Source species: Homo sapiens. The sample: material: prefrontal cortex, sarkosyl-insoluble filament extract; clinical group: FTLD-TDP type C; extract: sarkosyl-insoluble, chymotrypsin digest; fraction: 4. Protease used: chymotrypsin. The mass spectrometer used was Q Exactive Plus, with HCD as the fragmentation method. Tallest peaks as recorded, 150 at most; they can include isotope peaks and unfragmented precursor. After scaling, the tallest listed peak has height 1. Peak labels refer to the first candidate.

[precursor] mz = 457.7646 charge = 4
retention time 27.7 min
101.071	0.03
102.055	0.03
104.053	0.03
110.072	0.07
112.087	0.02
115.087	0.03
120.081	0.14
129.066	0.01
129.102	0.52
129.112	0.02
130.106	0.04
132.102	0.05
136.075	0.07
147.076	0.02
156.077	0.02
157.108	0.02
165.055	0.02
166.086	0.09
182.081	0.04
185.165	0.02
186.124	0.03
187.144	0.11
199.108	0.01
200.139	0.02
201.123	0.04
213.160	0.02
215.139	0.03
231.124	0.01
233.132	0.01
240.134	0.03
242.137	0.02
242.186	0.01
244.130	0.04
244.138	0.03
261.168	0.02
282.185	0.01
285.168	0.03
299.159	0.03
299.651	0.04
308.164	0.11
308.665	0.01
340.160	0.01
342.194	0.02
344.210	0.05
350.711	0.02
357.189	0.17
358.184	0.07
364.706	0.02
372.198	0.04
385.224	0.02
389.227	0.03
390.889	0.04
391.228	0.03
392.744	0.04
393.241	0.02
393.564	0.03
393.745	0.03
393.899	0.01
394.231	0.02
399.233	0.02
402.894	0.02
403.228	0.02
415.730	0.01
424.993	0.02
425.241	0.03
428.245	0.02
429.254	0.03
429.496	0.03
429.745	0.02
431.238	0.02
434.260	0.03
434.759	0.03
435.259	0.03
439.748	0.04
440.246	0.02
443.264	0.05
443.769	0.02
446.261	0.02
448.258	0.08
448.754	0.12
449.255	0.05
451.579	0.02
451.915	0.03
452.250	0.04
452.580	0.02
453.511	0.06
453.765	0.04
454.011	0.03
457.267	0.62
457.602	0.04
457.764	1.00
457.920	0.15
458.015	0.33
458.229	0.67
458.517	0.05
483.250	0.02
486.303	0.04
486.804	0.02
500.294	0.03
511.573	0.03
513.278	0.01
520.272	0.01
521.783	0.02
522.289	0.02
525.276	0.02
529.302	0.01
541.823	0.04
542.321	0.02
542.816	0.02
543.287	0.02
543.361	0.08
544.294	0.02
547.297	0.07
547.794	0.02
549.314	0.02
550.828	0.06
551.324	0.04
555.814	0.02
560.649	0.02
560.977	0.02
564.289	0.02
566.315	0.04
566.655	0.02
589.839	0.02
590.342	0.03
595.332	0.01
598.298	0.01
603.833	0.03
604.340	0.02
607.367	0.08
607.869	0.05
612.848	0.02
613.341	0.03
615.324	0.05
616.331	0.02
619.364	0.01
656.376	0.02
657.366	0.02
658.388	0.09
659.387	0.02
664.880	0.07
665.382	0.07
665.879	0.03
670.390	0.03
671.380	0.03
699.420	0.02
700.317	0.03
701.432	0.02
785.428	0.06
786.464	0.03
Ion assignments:
y1	132.102
y5	543.361
y6	658.388
y9++	486.303
y10++	550.828
y11++	607.367
y12++	664.880
b2	244.138
b3	372.198
b4	500.294
b5	615.324
b5++	308.164
b6++	364.706
b9++	521.783
b10+++	390.889
b15+++	566.315
y10-H2O++	541.823
b4-NH3++	242.137
b5-NH3	598.298
b5-H2O++	299.159
b5-NH3++	299.651
b9-NH3++	513.278
a1	129.112
precursor-NH3++++	453.511
precursor++++	457.764
int(EGKK)	443.264
immonium Q	101.071
immonium E	102.055
immonium R-NH3	112.087
b5++ M+1	308.665
precursor-NH3++++ M+1	453.765
precursor-NH3++++ M+2	454.011
precursor++++ M+1	458.015
y9++ M+1	486.804
b9++ M+1	522.289
y10-H2O++ M+1	542.321
b15+++ M+1	566.655
y11++ M+1	607.869
b5 M+1	616.331
y6 M+1	659.387
y12++ M+1	665.382
y12++ M+2	665.879
Leading candidate: RSQKDIEGKKDIRAAL
ID confidence: 0.99
Competing matches: none
Modifications: none | Cleavages seen: 10 of 15 | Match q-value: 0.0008 | Protein match: Dynamin-2 (DNM2, P50570) | Position in protein: 237-252 | Protein's organism: Homo sapiens | Observed mass: 1827.029 Da | Residues whose order the peaks leave open: R1-S2, G8-K9, I12-A15